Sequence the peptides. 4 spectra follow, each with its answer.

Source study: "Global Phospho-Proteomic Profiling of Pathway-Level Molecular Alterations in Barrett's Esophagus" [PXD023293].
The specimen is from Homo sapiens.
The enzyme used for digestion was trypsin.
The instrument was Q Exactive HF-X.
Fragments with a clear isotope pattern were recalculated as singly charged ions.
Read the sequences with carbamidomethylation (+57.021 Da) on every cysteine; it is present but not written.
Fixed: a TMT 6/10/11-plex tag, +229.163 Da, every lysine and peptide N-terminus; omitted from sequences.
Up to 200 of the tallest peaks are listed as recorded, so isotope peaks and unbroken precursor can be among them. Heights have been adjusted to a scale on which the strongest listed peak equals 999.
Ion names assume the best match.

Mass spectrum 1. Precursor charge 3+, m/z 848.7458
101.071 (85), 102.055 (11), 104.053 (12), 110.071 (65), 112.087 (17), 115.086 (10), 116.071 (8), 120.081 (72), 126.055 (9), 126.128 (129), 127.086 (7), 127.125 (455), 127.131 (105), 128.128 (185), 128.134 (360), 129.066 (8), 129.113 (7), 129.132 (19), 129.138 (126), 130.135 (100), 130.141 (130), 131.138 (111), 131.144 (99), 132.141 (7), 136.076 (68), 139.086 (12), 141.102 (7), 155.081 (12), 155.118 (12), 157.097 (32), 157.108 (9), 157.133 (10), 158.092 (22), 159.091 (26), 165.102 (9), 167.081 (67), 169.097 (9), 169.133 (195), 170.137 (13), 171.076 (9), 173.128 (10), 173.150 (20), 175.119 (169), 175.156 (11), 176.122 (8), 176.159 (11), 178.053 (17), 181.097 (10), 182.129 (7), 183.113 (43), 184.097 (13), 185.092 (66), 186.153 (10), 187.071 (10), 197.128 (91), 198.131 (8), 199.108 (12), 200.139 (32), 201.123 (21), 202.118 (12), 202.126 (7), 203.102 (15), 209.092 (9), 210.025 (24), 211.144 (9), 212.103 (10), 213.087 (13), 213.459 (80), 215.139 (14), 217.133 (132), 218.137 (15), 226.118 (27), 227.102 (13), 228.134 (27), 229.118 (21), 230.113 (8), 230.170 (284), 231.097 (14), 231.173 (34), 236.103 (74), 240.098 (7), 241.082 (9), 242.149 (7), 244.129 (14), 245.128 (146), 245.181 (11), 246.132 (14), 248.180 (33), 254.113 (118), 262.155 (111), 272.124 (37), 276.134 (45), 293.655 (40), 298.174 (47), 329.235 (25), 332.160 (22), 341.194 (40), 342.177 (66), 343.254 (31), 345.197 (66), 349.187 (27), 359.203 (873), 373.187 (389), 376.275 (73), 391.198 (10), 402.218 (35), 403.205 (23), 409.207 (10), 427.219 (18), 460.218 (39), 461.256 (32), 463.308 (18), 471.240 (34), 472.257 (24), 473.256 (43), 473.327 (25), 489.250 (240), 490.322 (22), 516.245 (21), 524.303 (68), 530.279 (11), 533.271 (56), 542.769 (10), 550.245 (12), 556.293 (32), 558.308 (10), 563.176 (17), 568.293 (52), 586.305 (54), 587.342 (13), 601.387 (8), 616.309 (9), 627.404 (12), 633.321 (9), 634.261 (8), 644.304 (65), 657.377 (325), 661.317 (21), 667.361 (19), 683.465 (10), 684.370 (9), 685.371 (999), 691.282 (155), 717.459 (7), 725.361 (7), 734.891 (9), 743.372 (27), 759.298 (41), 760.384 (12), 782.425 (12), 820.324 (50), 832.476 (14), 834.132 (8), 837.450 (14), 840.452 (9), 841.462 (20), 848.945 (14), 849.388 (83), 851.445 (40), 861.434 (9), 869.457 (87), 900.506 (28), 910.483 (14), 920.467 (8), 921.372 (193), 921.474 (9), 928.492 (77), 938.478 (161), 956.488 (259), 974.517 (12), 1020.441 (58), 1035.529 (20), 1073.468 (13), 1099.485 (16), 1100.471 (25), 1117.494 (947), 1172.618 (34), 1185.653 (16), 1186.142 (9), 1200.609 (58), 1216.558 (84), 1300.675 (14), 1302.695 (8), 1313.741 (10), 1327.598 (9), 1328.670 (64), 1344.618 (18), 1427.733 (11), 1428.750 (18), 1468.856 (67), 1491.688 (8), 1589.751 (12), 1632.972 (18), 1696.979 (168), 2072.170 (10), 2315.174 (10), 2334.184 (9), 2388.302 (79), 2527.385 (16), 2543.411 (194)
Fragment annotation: y1 +R at 175.119, y3 +PS at 359.203, y5 +CD at 634.261, y6 +G at 691.282, y7 +E at 820.324, y8 +T at 921.372, y9 +V at 1020.441, y10 +P at 1117.494, y11 +V at 1216.558, y12 +Q at 1344.618, y13 +F at 1491.688, b1 +D at 345.197, b2 +G at 402.218, b3 +S at 489.250, b4 +P at 586.305, b5 +V at 685.371, b6 +P at 782.425, b7 +S at 869.457, b8 +S at 956.488, b10 +PF at 1200.609, b11 +Q at 1328.670, b12 +V at 1427.733, y1-H2O at 157.108, y1-NH3 at 158.092, y3-H2O at 341.194, y3-NH3 at 342.177, y10-H2O at 1099.485, y10-NH3 at 1100.471, y10-H2O(2+) at 550.245, y12-NH3 at 1327.598, b3-H2O at 471.240, b4-H2O at 568.293, b5-H2O at 667.361, b7-H2O at 851.445, b8-H2O at 938.478, b9-H2O at 1035.529, a3 at 461.256, a4 at 558.308, a5 at 657.377, a7 at 841.462, a8 at 928.492, a10 at 1172.618, a11 at 1300.675, internal-SP-CO at 157.097, internal-SP-H2O at 167.081, internal-PV-CO at 169.133, internal-VT-CO at 173.128, internal-VT-H2O at 183.113, internal-SP at 185.092, internal-EG at 187.071, internal-PV at 197.128, internal-QV-CO at 200.139, internal-VT at 201.123, internal-TE-CO at 203.102, internal-DP at 213.087, internal-PF-CO at 217.133, internal-QV at 228.134, internal-TE at 231.097, internal-PF at 245.128, internal-PSS-H2O at 254.113, internal-PSS at 272.124, internal-FQ at 276.134, internal-PVT at 298.174, internal-SPF at 332.160, internal-PFQ at 373.187, internal-PVTE at 427.219, internal-SPFQ at 460.218, internal-PFQV at 472.257, internal-PSSPF at 516.245, internal-PSSPFQ at 644.304, imm Q at 101.071, imm E at 102.055, imm R-NH3 at 112.087, imm F at 120.081, imm R at 129.113, whole tag at 230.170, reporter ion at 126.128, reporter ion at 127.125, reporter ion at 127.131, reporter ion at 128.128, reporter ion at 128.134, reporter ion at 129.132, reporter ion at 129.138, reporter ion at 130.135, reporter ion at 130.141, reporter ion at 131.138, reporter ion at 131.144, reporter ion M+1 at 132.141, internal-PV-CO M+1 at 170.137, y1 M+1 at 176.122, internal-PV M+1 at 198.131, internal-VT M+1 at 202.126, internal-PF-CO M+1 at 218.137, whole tag M+1 at 231.173, internal-PF M+1 at 246.132
Proposed peptides:
1) DGSPVPSSPFQVPVTEGCDPSR (99%)
Bonds covered: 19 of 21 | Stretches of unproven order: C18-D19, P20-S21

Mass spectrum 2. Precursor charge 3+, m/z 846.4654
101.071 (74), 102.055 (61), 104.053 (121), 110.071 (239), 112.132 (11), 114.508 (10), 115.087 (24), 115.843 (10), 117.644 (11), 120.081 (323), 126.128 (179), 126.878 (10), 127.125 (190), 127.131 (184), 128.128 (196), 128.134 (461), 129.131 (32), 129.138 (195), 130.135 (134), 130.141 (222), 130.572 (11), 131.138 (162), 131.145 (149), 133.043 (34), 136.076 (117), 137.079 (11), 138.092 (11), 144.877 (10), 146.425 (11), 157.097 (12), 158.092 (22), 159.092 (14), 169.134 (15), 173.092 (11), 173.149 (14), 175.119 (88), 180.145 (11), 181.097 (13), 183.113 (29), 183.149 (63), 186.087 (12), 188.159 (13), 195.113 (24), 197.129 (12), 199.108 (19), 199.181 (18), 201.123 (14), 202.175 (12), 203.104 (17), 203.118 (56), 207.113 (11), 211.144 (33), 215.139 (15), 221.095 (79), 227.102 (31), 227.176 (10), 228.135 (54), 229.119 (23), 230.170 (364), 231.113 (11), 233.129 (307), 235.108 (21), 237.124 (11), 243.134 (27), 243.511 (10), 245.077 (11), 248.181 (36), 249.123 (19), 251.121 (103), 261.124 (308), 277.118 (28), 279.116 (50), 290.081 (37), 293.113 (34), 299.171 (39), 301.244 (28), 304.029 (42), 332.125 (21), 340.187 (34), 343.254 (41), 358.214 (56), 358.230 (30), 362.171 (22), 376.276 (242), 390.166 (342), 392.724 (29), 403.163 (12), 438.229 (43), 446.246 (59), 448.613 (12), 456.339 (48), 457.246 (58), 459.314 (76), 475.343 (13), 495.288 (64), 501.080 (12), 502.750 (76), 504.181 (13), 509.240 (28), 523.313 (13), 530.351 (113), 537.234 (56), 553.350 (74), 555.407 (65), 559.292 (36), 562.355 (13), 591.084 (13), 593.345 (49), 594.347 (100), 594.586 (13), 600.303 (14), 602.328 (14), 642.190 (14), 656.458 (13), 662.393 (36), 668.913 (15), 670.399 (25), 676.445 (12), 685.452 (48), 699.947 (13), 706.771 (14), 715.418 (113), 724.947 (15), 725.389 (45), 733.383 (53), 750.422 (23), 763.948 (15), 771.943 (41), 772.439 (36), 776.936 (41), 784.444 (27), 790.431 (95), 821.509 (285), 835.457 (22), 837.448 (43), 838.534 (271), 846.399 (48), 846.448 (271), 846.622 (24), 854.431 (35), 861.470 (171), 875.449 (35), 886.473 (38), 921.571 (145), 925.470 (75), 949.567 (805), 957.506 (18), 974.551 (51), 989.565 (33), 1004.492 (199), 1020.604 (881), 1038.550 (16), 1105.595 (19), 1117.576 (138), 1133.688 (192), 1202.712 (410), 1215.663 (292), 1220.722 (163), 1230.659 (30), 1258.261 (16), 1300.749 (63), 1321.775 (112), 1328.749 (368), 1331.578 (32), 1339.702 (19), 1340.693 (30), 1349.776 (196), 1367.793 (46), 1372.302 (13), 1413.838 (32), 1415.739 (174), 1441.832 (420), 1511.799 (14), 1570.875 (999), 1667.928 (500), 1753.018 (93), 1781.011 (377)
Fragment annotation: y1 +K at 376.276, y2 +M(+15.99) at 523.313, y3 +A at 594.347, y4 +M at 725.389, y5 +E at 854.431, y6 +A at 925.470, y7 +L at 1038.550, b1 +L at 343.254, b2 +L at 456.339, b3 +V at 555.407, b5 +EH at 821.509, b6 +Q at 949.567, b7 +A at 1020.604, b8 +I at 1133.688, b9 +S at 1220.722, b10 +F at 1367.793, y2-CH4SO at 459.314, y3-CH4SO at 530.351, y5-CH4SO at 790.431, y6-CH4SO at 861.470, y7-CH4SO at 974.551, y8-CH4SO at 1105.595, y10-CH4SO at 1339.702, b9-H2O at 1202.712, b10-H2O at 1349.776, a6 at 921.571, internal-AEMA at 403.163, imm Q at 101.071, imm E at 102.055, imm M at 104.053, imm H at 110.071, imm F at 120.081, whole tag at 230.170, reporter ion at 126.128, reporter ion at 127.125, reporter ion at 127.131, reporter ion at 128.128, reporter ion at 128.134, reporter ion at 129.131, reporter ion at 129.138, reporter ion at 130.135, reporter ion at 130.141, reporter ion at 131.138, reporter ion at 131.145
Proposed peptides:
1) LLVEHQAISFMLAEMAM(+15.99)K via the M+1 peak (95%)
Bonds covered: 16 of 17 | Stretches of unproven order: E4-H5

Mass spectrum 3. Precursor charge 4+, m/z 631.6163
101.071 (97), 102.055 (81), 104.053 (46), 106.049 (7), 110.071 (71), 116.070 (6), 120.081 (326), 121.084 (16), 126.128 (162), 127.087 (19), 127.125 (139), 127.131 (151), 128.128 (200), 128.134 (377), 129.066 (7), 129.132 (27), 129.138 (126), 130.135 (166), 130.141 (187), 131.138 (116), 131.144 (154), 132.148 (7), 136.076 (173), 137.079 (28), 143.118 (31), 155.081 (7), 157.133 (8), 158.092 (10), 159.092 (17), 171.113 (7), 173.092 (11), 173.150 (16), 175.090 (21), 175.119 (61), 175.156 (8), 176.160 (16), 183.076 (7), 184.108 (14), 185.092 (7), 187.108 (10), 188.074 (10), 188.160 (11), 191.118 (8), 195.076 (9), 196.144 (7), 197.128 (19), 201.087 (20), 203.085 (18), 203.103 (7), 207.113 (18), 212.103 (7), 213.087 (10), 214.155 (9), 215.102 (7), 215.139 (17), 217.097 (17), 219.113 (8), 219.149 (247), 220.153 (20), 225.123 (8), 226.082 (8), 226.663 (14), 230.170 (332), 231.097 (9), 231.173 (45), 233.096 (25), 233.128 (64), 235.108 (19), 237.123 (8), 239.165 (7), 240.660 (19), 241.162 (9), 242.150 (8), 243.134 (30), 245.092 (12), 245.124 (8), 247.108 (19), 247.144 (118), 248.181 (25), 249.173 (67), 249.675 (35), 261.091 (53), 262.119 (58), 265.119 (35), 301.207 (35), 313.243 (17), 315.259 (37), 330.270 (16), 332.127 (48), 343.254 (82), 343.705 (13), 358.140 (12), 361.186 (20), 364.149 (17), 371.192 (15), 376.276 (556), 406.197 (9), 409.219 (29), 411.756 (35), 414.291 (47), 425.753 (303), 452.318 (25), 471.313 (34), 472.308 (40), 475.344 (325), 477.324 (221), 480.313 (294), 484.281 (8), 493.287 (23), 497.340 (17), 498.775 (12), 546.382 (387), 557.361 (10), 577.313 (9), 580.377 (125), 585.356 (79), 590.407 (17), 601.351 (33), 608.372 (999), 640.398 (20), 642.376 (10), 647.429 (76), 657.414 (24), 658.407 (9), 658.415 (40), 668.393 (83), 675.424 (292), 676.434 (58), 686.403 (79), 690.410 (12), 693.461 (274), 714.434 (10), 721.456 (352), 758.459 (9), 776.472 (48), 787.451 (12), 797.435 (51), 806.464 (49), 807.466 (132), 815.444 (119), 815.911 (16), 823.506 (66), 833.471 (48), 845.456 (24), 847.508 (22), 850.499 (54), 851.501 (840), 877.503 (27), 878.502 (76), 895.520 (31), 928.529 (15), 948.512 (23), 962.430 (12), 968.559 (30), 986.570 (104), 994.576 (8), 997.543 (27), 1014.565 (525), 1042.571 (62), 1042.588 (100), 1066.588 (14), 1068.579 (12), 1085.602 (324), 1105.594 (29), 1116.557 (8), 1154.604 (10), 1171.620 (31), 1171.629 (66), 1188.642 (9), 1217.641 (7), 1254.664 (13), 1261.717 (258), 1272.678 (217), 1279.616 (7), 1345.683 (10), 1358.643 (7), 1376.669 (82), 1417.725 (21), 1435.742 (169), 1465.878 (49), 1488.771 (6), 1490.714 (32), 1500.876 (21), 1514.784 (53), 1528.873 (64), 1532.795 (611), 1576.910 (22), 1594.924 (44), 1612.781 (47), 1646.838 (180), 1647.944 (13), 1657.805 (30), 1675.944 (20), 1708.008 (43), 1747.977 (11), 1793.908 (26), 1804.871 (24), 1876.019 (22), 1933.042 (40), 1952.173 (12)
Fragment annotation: y1 +K at 376.276, y2 +T at 477.324, y2(2+) at 239.165, y3 +I at 590.407, y4 +G at 647.429, y5 +E at 776.472, y6 +A at 847.508, y7 +F at 994.576, y9 +NK at 1465.878, y10 +E at 1594.924, y11 +L at 1708.008, b1 +A at 301.207, b2 +I at 414.291, b3 +G at 471.313, b4 +N at 585.356, b5 +T at 686.403, b6 +E at 815.444, b7 +L at 928.529, b9 +EN at 1171.620, b10 +K at 1528.873, b11 +F at 1675.944, b13 +AE at 1876.019, b14 +G at 1933.042, y5-H2O at 758.459, y10-H2O at 1576.910, b5-H2O at 668.393, b6-H2O at 797.435, b15-H2O(2+) at 1014.565, a4 at 557.361, a5 at 658.407, a6 at 787.451, a10 at 1500.876, a11 at 1647.944, p(2+) at 1261.717, internal-AEGI at 371.192, internal-ENK at 601.351, internal-NKFA at 690.410, internal-LENK at 714.434, imm E at 102.055, imm F at 120.081, whole tag at 230.170, reporter ion at 126.128, reporter ion at 127.125, reporter ion at 127.131, reporter ion at 128.128, reporter ion at 128.134, reporter ion at 129.132, reporter ion at 129.138, reporter ion at 130.135, reporter ion at 130.141, reporter ion at 131.138, reporter ion at 131.144, imm F M+1 at 121.084, reporter ion M+1 at 132.148, whole tag M+1 at 231.173
Proposed peptides:
1) AIGNTELENKFAEGITK via the M+1 peak (99%)
Bonds covered: 16 of 16 | Stretches of unproven order: none

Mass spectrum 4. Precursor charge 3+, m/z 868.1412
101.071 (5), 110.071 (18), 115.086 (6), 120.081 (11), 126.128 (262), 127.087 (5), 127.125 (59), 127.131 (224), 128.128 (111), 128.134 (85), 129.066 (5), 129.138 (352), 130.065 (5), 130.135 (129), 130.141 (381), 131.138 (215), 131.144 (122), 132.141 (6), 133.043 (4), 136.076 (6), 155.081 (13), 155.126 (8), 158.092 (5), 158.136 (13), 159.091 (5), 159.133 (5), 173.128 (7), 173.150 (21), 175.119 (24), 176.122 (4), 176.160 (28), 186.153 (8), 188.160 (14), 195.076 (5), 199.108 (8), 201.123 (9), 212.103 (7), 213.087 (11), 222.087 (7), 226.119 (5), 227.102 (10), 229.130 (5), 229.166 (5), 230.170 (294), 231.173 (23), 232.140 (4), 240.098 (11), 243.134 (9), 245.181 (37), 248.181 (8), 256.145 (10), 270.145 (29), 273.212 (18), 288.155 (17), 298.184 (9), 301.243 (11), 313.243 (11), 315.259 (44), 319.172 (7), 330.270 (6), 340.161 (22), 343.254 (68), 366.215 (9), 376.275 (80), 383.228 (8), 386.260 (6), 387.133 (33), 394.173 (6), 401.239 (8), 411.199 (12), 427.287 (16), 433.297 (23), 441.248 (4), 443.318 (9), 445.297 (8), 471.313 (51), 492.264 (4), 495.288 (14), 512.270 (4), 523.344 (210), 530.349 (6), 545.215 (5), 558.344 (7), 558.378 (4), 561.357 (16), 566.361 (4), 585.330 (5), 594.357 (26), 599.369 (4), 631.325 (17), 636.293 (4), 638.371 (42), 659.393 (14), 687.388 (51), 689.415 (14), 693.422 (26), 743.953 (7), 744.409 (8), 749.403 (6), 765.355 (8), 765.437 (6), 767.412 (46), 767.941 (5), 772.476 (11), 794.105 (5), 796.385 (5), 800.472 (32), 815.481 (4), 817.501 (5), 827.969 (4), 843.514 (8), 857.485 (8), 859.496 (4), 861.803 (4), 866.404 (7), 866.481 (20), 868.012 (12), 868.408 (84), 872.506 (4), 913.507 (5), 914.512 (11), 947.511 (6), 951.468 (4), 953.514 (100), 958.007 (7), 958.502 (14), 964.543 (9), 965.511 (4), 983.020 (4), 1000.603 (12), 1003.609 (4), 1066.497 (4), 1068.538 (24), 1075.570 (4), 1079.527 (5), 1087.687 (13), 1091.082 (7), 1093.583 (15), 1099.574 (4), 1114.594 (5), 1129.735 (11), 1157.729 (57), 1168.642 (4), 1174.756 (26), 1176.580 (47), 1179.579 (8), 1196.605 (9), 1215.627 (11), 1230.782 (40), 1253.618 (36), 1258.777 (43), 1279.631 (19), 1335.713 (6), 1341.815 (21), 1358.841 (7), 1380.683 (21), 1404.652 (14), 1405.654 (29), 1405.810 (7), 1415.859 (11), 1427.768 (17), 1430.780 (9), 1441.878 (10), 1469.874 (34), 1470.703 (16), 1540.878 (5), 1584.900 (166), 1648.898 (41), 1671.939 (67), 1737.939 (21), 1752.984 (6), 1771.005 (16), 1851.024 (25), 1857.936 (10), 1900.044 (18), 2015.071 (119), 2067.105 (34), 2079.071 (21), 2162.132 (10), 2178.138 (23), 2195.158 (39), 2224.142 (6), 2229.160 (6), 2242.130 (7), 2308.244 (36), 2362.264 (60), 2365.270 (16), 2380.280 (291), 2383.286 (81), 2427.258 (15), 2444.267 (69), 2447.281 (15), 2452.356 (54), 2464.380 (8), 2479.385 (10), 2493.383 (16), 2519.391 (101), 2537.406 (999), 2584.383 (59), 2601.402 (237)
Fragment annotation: y1 +K at 376.275, y2 +F at 523.344, y3 +D at 638.371, y4 +E at 767.412, y5 +V at 866.481, y6 +S at 953.514, y7 +D at 1068.538, y8 +Q at 1196.605, y12(2+) at 958.007, b1 +L at 343.254, b2 +Q at 471.313, b3 +S at 558.344, b4 +E at 687.388, b5 +L at 800.472, b6 +K at 1157.729, b7 +T at 1258.777, b8 +M(+15.99) at 1405.810, b10 +QD at 1648.898, b14 at 2079.071, y4-H2O at 749.403, y8-NH3 at 1179.579, y9-CH4SO at 1279.631, y10-CH4SO at 1380.683, y11-CH4SO at 1737.939, y12-CH4SO at 1851.024, y14-CH4SO at 2067.105, y15-CH4SO at 2195.158, y15-NH3 at 2242.130, b8-CH4SO at 1341.815, b9-CH4SO at 1469.874, b10-CH4SO at 1584.900, b11-CH4SO at 1671.939, b12-CH4SO at 1771.005, b13-CH4SO at 1900.044, b14-CH4SO at 2015.071, b15-CH4SO at 2162.132, a1 at 315.259, a2 at 443.318, a3 at 530.349, a4 at 659.393, a5 at 772.476, a6 at 1129.735, a7 at 1230.782, p-H2O(3+) at 861.803, p at 2601.402, imm Q at 101.071, imm F at 120.081, whole tag at 230.170, reporter ion at 126.128, reporter ion at 127.125, reporter ion at 127.131, reporter ion at 128.128, reporter ion at 128.134, reporter ion at 129.138, reporter ion at 130.135, reporter ion at 130.141, reporter ion at 131.138, reporter ion at 131.144, reporter ion M+1 at 132.141, whole tag M+1 at 231.173, y12(2+) M+1 at 958.502
Proposed peptides:
1) LQSELKTM(+15.99)QDSVEDFK via the M+1 peak (99%)
Bonds covered: 15 of 15 | Stretches of unproven order: none